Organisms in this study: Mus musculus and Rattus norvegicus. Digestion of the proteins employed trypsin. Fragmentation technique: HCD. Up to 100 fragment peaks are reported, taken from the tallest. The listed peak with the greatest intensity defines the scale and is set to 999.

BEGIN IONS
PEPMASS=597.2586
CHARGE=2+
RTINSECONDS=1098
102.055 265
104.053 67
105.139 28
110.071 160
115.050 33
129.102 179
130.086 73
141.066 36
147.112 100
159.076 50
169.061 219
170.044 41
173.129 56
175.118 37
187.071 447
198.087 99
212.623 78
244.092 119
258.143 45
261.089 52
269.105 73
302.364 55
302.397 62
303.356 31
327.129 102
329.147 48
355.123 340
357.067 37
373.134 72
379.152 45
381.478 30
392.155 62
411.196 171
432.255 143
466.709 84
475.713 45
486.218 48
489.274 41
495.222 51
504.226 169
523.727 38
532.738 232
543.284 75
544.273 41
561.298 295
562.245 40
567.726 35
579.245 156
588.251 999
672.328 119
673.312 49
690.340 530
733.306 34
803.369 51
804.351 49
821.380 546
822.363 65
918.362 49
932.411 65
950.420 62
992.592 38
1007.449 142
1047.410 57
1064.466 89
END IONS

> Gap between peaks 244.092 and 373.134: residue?
Taking the difference yields 129.042, in agreement with glutamate (E), residue mass 129.043.

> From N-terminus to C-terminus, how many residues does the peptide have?
Its length is 10 residues.

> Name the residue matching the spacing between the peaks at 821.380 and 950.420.
A residue mass of 129.043, that of glutamate (E), matches the observed gap of 129.040.

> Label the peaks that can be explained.
* 102.06 = a1
* 104.05 = imm. M
* 115.05 = int(GG)
* 129.10 = y1-H2O
* 130.09 = y1-NH3
* 147.11 = y1
* 159.08 = a2
* 169.06 = b2-H2O
* 187.07 = b2
* 244.09 = b3
* 258.14 = y2-H2O
* 261.09 = int(EM)
* 355.12 = b4-H2O
* 373.13 = b4
* 411.20 = y6++
* 432.26 = y3
* 466.71 = y7-H2O++
* 475.71 = y7++
* 495.22 = y8-H2O++
* 504.23 = y8++
* 523.73 = y9-H2O++
* 532.74 = y9++
* 543.28 = y4-H2O
* 544.27 = y4-NH3
* 561.30 = y4
* 588.25 = parent-H2O++
* 672.33 = y5-H2O
* 673.31 = y5-NH3
* 690.34 = y5
* 803.37 = y6-H2O
* 804.35 = y6-NH3
* 821.38 = y6
* 918.36 = b8
* 932.41 = y7-H2O
* 950.42 = y7
* 1007.45 = y8
* 1047.41 = b9
* 1064.47 = y9

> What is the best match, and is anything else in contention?
EGGEMEEREK 0.99